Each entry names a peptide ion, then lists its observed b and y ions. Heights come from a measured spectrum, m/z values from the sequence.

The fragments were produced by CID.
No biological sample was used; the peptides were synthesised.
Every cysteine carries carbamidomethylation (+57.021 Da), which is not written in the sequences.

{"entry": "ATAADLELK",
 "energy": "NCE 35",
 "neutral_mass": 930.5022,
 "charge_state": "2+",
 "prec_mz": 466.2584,
 "peakList": [[147.113, 4, "y1"], [173.092, 32, "b2"], [244.129, 4, "b3"], [260.197, 8, "y2"], [315.166, 7, "b4"], [380.216, 14, "y7++"], [389.239, 6, "y3"], [430.193, 15, "b5"], [502.324, 8, "y4"], [543.277, 4, "b6"], [617.350, 21, "y5"], [672.320, 4, "b7"], [688.388, 31, "y6"], [759.425, 100, "y7"], [785.404, 7, "b8"]]}

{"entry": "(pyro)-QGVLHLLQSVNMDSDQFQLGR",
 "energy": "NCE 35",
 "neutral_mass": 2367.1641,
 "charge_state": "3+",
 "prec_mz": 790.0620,
 "peakList": [[232.140, 12, "y2"], [268.129, 1, "b3"], [345.224, 23, "y3"], [372.724, 2, "b7++"], [381.213, 2, "b4"], [432.222, 3, "y7++"], [436.753, 4, "b8++"], [473.283, 37, "y4"], [475.738, 3, "y8++"], [480.269, 11, "b9++"], [518.272, 8, "b5"], [529.803, 20, "b10++"], [533.252, 3, "y9++"], [586.825, 18, "b11++"], [598.772, 13, "y10++"], [620.352, 47, "y5"], [631.356, 5, "b6"], [652.345, 52, "b12++"], [655.793, 47, "y11++"], [705.328, 25, "y12++"], [709.858, 17, "b13++"], [744.440, 59, "b7"], [748.410, 49, "y6"], [753.375, 58, "b14++"], [810.888, 14, "b15++"], [812.873, 11, "y14++"], [863.437, 22, "y7"], [869.415, 8, "y15++"], [872.499, 49, "b8"], [874.917, 22, "b16++"], [925.957, 8, "y16++"], [948.451, 84, "b17++"], [950.469, 33, "y8"], [959.531, 21, "b9"], [994.486, 7, "y17++"], [1012.481, 32, "b18++"], [1051.028, 10, "y18++"], [1058.599, 54, "b10"], [1065.496, 35, "y9"], [1069.023, 100, "b19++"], [1097.533, 23, "b20++"], [1100.563, 5, "y19++"], [1129.073, 7, "y20++"], [1172.642, 13, "b11"], [1196.536, 5, "y10"], [1303.683, 15, "b12"], [1310.579, 21, "y11"], [1418.710, 3, "b13"]]}

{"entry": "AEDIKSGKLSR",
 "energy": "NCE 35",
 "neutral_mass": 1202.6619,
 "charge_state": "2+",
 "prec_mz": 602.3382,
 "peakList": [[201.087, 9, "b2"], [262.151, 2, "y2"], [316.114, 37, "b3"], [375.235, 6, "y3"], [388.243, 14, "y7++"], [429.198, 8, "b4"], [444.785, 56, "y8++"], [502.298, 55, "y9++"], [503.330, 7, "y4"], [515.282, 5, "b10++"], [557.293, 8, "b5"], [560.352, 23, "y5"], [566.820, 8, "y10++"], [644.325, 6, "b6"], [647.383, 100, "y6"], [701.346, 1, "b7"], [775.478, 53, "y7"], [829.441, 2, "b8"], [888.562, 5, "y8"], [942.525, 4, "b9"], [1003.589, 6, "y9"], [1029.557, 1, "b10"]]}

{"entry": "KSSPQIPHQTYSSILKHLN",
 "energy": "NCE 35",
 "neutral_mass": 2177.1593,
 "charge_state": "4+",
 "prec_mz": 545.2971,
 "peakList": [[246.145, 4, "y2"], [304.515, 2, "y8+++"], [312.695, 6, "y5++"], [369.237, 3, "y6++"], [383.204, 6, "y3"], [400.219, 2, "b4"], [412.753, 3, "y7++"], [423.219, 2, "b11+++"], [435.238, 1, "y11+++"], [438.240, 4, "b8++"], [452.230, 2, "b12+++"], [456.269, 4, "y8++"], [481.241, 4, "b13+++"], [502.270, 6, "b9++"], [511.299, 18, "y4"], [513.276, 15, "y13+++"], [518.935, 5, "b14+++"], [528.278, 14, "b5"], [537.801, 1, "y9++"], [550.970, 2, "y14+++"], [552.793, 5, "b10++"], [588.325, 9, "y10++"], [593.656, 2, "y15+++"], [599.328, 2, "b16+++"], [624.383, 32, "y5"], [626.007, 100, "y16+++"], [634.325, 12, "b11++"], [641.362, 10, "b6"], [645.015, 21, "b17+++"], [652.354, 4, "y11++"], [655.018, 28, "y17+++"], [677.841, 21, "b12++"], [682.709, 73, "b18+++"], [684.029, 49, "y18+++"], [720.883, 4, "y12++"], [721.357, 21, "b13++"], [737.467, 5, "y6"], [738.414, 3, "b7"], [769.410, 56, "y13++"], [777.899, 10, "b14++"], [824.499, 4, "y7"], [825.952, 6, "y14++"], [834.441, 3, "b15++"], [875.473, 2, "b8"], [889.981, 2, "y15++"], [898.489, 3, "b16++"], [911.531, 3, "y8"], [938.507, 11, "y16++"]]}

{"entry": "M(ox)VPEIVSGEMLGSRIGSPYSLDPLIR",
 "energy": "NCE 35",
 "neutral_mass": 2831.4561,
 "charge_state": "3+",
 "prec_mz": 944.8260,
 "peakList": [[498.340, 82, "y4"], [537.303, 41, "y9++"], [580.819, 12, "y10++"], [613.367, 41, "y5"], [726.451, 24, "y6"], [743.922, 29, "y13++"], [751.871, 35, "b14++"], [787.438, 18, "y14++"], [808.413, 24, "b15++"], [813.483, 24, "y7"], [815.949, 35, "y15++"], [829.412, 6, "b8"], [836.923, 71, "b16++"], [872.491, 12, "y16++"], [880.440, 76, "b17++"], [928.966, 6, "b18++"], [958.455, 12, "b9"], [976.546, 12, "y8"], [1002.533, 24, "y18++"], [1010.498, 18, "b19++"], [1031.043, 18, "y19++"], [1054.014, 24, "b20++"], [1073.599, 100, "y9"], [1074.560, 76, "y20++"], [1089.495, 18, "b10"], [1110.556, 35, "b21++"], [1124.094, 24, "y21++"], [1160.631, 47, "y10"], [1168.069, 35, "b22++"], [1180.636, 6, "y22++"], [1202.580, 24, "b11"], [1217.652, 65, "y11"], [1259.601, 12, "b12"], [1273.137, 6, "b24++"], [1293.683, 29, "y24++"], [1329.680, 18, "b25++"], [1330.737, 41, "y12"], [1346.633, 12, "b13"], [1672.840, 6, "b16"], [1759.872, 6, "b17"]]}

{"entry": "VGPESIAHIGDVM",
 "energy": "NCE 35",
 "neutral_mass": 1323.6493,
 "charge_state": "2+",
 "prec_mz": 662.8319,
 "peakList": [[249.127, 5, "y2"], [383.193, 4, "b4"], [421.175, 3, "y4"], [452.748, 3, "b9++"], [470.225, 2, "b5"], [534.259, 7, "y5"], [538.772, 46, "b11++"], [583.309, 5, "b6"], [584.787, 100, "y11++"], [588.306, 55, "b12++"], [613.298, 14, "y12++"], [654.346, 3, "b7"], [671.318, 10, "y6"], [742.355, 28, "y7"], [791.405, 11, "b8"], [855.439, 12, "y8"], [904.489, 16, "b9"], [942.471, 20, "y9"], [961.510, 5, "b10"], [1071.514, 2, "y10"], [1076.537, 24, "b11"], [1168.567, 2, "y11"], [1175.605, 8, "b12"], [1225.588, 3, "y12"]]}

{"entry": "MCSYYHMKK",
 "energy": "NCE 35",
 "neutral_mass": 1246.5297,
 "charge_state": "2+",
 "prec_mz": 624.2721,
 "peakList": [[272.157, 2, "y4++"], [275.208, 13, "y2"], [292.078, 26, "b2"], [379.110, 6, "b3"], [406.248, 10, "y3"], [435.221, 1, "y6++"], [478.737, 3, "y7++"], [487.172, 2, "b7++"], [542.174, 12, "b4"], [543.307, 21, "y4"], [551.219, 13, "b8++"], [558.752, 44, "y8++"], [705.237, 2, "b5"], [706.370, 23, "y5"], [842.296, 19, "b6"], [869.434, 21, "y6"], [956.466, 100, "y7"], [973.336, 21, "b7"], [1101.431, 33, "b8"], [1116.496, 13, "y8"]]}